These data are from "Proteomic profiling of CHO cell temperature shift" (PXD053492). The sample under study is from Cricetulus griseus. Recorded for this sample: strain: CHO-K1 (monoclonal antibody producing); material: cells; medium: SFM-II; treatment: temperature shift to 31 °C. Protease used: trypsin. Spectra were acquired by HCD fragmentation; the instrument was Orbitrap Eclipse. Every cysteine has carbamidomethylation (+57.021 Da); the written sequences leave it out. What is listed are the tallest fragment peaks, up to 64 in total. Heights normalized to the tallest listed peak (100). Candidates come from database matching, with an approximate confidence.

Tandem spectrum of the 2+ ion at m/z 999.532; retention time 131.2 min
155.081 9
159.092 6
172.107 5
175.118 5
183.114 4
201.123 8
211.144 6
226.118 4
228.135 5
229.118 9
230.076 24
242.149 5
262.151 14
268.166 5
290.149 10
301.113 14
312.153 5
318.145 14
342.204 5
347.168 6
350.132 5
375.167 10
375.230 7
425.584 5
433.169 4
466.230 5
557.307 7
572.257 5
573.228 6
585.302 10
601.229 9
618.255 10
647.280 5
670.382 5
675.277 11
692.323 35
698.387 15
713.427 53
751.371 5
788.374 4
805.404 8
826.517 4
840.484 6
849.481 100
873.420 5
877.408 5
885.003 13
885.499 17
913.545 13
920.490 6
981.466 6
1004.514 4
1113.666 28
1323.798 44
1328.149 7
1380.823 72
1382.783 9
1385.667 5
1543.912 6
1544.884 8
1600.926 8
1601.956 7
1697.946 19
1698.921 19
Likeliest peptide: DNAPGYGPIISSLPQLLSR (0.99)
Monoisotopic mass: 1997.0582 Da; Intensity explained: 71%; Bonds covered: 13 of 18; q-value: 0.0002; Protein: Cleavage and polyadenylation specificity factor subunit 5 (Nudt21, A0A061IC83); Protein positions: 203-221; Specificity: one end was not made by the enzyme; Order not shown by the fragments: D1-N2, P8-I9, I10-S11, P14-L16
Fragment annotation: PG internal (155.081), y1 (175.118), IS-H2O internal (183.114), IS internal (201.123), PI internal (211.144), PQ internal (226.118), b2 (230.076), QL internal (242.149), y2 (262.151), GPI internal (268.166), b3 (301.113), PGY internal (318.145), PGYG internal (375.167), y3 (375.230), PGYGPI internal (585.302), b6-NH3 (601.229), b6 (618.255), a7 (647.280), b7 (675.277), y6 (713.427), y7 (826.517), y16-H2O++ (840.484), y16++ (849.481), y17++ (885.003), y17++ iso1 (885.499), y8 (913.545), b10-NH3 (981.466), y10 (1113.666), y12 (1323.798), y13 (1380.823), y14 (1543.912), y15 (1600.926), y16 (1697.946)